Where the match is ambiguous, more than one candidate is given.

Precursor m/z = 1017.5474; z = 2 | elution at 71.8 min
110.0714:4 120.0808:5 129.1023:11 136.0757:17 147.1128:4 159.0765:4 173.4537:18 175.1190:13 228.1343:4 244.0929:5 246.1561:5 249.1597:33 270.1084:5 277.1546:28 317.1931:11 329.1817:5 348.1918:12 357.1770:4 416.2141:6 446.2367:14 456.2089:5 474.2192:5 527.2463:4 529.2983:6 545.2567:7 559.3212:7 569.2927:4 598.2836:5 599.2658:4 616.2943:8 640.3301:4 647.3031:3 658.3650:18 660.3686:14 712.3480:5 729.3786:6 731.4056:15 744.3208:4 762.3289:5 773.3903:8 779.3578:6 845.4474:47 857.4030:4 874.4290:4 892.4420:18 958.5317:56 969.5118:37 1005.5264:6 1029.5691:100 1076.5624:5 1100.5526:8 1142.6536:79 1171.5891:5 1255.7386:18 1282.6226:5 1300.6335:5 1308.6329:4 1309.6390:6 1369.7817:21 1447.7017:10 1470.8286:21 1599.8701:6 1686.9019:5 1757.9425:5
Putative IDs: {"YIASETNLLALNATIEAAR": 0.99}
Mods: none; Calculated monoisotopic mass: 2033.0793 Da; Intensity explained: 71%; Bond coverage: 17 of 18; Protein: Methyl-accepting chemotaxis protein (SMUL_2132, A0AA86AM73); Taxon: Sulfurospirillum multivorans; Observed mass: 2033.080 Da; Residues the ladder does not order: Y1-I2
Assigned peaks: 1029.5691 [y10] | 1142.6536 [y11] | 958.5317 [y9] | 845.4474 [y8] | 249.1597 [a2] | 277.1546 [b2] | 1369.7817 [y13] | 1470.8286 [y14] | 1255.7386 [y12] | 892.4420 [b8] | 136.0757 [Y immonium] | 731.4056 [y7] | 446.2367 [y4] | 660.3686 [y6] | 175.1190 [y1] | 348.1918 [b3] | 317.1931 [y3] | 559.3212 [y5] | 1005.5264 [b9] | 779.3578 [b7] | 1599.8701 [y15] | 1757.9425 [y17] | 1686.9019 [y16] | 329.1817 [int TNL] | 246.1561 [y2] | 762.3289 [b7-17] | 1076.5624 [b10] | 874.4290 [b8-18] | 159.0765 [int AS] | 228.1343 [int NL] | 647.3031 [b6-18]

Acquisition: Organisms in this study: Sulfurospirillum multivorans and Sulfurospirillum cavolei NBRC 109482. Experimental condition: material: cells; extract: crude extract, short SDS gel cleanup. For digestion, trypsin was used. Fragment spectra were generated by HCD and measured on Orbitrap Fusion.